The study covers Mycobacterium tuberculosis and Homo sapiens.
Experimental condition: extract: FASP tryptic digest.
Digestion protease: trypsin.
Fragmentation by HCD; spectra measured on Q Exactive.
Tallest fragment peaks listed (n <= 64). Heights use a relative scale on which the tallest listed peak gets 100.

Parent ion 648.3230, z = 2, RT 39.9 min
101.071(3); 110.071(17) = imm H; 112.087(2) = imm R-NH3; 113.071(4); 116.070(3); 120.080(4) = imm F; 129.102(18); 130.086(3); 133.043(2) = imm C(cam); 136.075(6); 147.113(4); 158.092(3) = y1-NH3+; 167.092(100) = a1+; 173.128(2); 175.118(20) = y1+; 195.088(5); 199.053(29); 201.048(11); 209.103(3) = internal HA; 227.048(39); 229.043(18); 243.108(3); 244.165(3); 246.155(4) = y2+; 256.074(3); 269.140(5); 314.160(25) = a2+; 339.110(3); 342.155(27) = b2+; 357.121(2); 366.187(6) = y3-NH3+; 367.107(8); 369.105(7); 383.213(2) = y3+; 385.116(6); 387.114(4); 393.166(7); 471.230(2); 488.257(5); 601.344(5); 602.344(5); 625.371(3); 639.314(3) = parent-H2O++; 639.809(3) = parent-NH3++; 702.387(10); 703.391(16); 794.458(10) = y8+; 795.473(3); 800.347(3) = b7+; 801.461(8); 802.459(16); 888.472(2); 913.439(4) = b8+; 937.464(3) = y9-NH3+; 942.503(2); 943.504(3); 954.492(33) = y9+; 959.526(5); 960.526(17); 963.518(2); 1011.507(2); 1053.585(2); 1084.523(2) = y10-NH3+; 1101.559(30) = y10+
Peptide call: H(cam)FC(cam)GGALIHAR
Match confidence: 75%
Not ruled out: (cam)-HFC(cam)GGALIHAR - 15%
From protein: Azurocidin (AZU1, P20160)
Position in protein: 50-60